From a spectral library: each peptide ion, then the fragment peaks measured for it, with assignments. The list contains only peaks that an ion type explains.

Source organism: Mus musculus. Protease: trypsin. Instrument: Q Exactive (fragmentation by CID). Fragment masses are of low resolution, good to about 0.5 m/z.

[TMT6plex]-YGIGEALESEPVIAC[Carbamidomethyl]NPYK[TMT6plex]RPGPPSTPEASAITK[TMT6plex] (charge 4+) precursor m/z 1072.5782
> 749.46:62 (b5)
> 750.50:19 (b5 M+1)
> 819.71:25 (y6)
> 820.53:57 (b6)
> 821.49:33 (b6 M+1)
> 933.56:42 (b7)
> 1003.94:48 (y24+++)
> 1045.67:34 (y8)
> 1046.59:19 (y8 M+1)
> 1149.71:21 (b9)
> 1178.45:80 (y18++)
> 1233.89:40 (y10)
> 1235.09:26 (y10 M+1)
> 1278.78:63 (b10)
> 1279.80:52 (b10 M+1)
> 1315.65:59 (y20++)
> 1351.06:100 (y21++)
> 1407.63:44 (y22++)
> 1505.65:68 (y24++)
> 1581.99:17 (y14)
> 1582.99:17 (y14 M+1)
Certainty: very strong

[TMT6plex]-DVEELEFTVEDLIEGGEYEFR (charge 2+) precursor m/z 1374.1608
> 444.32:11 (b2)
> 573.30:28 (b3)
> 614.26:14 (y4)
> 674.36:10 (a4)
> 702.38:51 (b4)
> 703.32:17 (b4 M+1)
> 815.43:43 (b5)
> 816.41:16 (b5 M+1)
> 857.41:64 (y7)
> 858.36:23 (y7 M+1)
> 916.56:8 (a6)
> 944.46:81 (b6)
> 945.49:31 (b6 M+1)
> 968.31:8 (y8-H2O)
> 986.45:38 (y8)
> 987.40:11 (y8 M+1)
> 1063.56:11 (a7)
> 1091.57:50 (b7)
> 1092.54:20 (b7 M+1)
> 1099.51:24 (y9)
> 1100.58:8 (y9 M+1)
> 1174.64:31 (b8-H2O)
> 1175.61:18 (b8-H2O M+1)
> 1192.56:33 (b8)
> 1193.68:11 (b8 M+1)
> 1212.59:100 (y10)
> 1213.60:63 (y10 M+1)
> 1273.59:25 (b9-H2O)
> 1274.67:18 (b9-H2O M+1)
> 1291.63:20 (b9)
> 1327.59:44 (y11)
> 1328.63:19 (y11 M+1)
> 1420.67:26 (b10)
> 1421.76:14 (b10 M+1)
> 1438.71:10 (y12-H2O)
> 1456.64:45 (y12)
> 1457.67:29 (y12 M+1)
> 1517.80:8 (b11-H2O)
> 1535.69:70 (b11)
> 1536.74:38 (b11 M+1)
> 1555.73:36 (y13)
> 1556.74:24 (y13 M+1)
> 1648.86:21 (b12)
> 1649.90:21 (b12 M+1)
> 1656.81:47 (y14)
> 1657.76:32 (y14 M+1)
> 1761.85:22 (b13)
> 1762.91:15 (b13 M+1)
> 1803.83:53 (y15)
> 1804.89:34 (y15 M+1)
> 1891.00:21 (b14)
> 1892.09:13 (b14 M+1)
> 1932.85:21 (y16)
> 1933.90:26 (y16 M+1)
Certainty: very strong

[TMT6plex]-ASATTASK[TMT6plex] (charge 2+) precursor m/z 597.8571
> 273.22:45 (a1)
> 301.22:54 (b1)
> 360.28:15 (a2)
> 376.32:37 (y1)
> 388.27:60 (b2)
> 431.36:22 (a3)
> 459.31:50 (b3)
> 463.36:62 (y2)
> 516.37:22 (y3-H2O)
> 534.43:60 (y3)
> 535.46:16 (y3 M+1)
> 560.40:61 (b4)
> 617.42:22 (y4-H2O)
> 635.44:74 (y4)
> 636.44:23 (y4 M+1)
> 661.41:38 (b5)
> 732.48:41 (b6)
> 736.54:86 (y5)
> 737.49:28 (y5 M+1)
> 807.51:49 (y6)
> 808.63:16 (y6 M+1)
> 819.50:31 (b7)
> 894.56:100 (y7)
> 895.52:39 (y7 M+1)
Certainty: very strong

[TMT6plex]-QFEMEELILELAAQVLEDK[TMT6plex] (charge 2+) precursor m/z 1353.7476
> 491.31:12 (y2)
> 620.36:11 (y3)
> 634.34:20 (b3)
> 635.31:6 (b3 M+1)
> 733.44:18 (y4)
> 765.35:12 (b4)
> 832.51:16 (y5)
> 894.43:23 (b5)
> 895.49:9 (b5 M+1)
> 942.69:6 (y6-H2O)
> 943.58:9 (y6-NH3)
> 960.59:15 (y6)
> 961.65:7 (y6 M+1)
> 995.41:6 (a6)
> 1023.53:51 (b6)
> 1024.50:25 (b6 M+1)
> 1031.62:51 (y7)
> 1032.69:15 (y7 M+1)
> 1102.66:60 (y8)
> 1103.62:18 (y8 M+1)
> 1108.66:6 (a7)
> 1136.58:94 (b7)
> 1137.57:42 (b7 M+1)
> 1215.73:47 (y9)
> 1216.74:28 (y9 M+1)
> 1221.73:8 (a8)
> 1249.62:100 (b8)
> 1250.66:44 (b8 M+1)
> 1326.78:13 (y10-H2O)
> 1362.81:25 (b9)
> 1363.75:16 (b9 M+1)
> 1457.94:70 (y11)
> 1458.85:37 (y11 M+1)
> 1474.82:7 (b10-NH3)
> 1491.69:70 (b10)
> 1492.77:40 (b10 M+1)
> 1570.97:32 (y12)
> 1571.99:20 (y12 M+1)
> 1604.93:37 (b11)
> 1605.92:21 (b11 M+1)
> 1675.88:32 (b12)
> 1676.90:21 (b12 M+1)
> 1684.03:17 (y13)
> 1685.05:11 (y13 M+1)
> 1746.87:16 (b13)
> 1747.95:8 (b13 M+1)
> 1813.12:9 (y14)
> 1814.17:7 (y14 M+1)
> 1874.94:8 (b14)
> 1875.96:8 (b14 M+1)
> 1942.16:6 (y15)
Certainty: strong

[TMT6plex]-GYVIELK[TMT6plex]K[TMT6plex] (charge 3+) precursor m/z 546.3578
> 376.31:100 (y1)
> 377.30:22 (y1 M+1)
> 423.84:78 (y3++)
> 450.31:34 (b2)
> 488.26:40 (y4++)
> 549.43:28 (b3)
> 594.67:30 (y6++)
> 631.58:50 (b7++)
> 644.49:75 (b4-H2O)
> 662.39:40 (b4)
> 791.53:29 (b5)
Certainty: very strong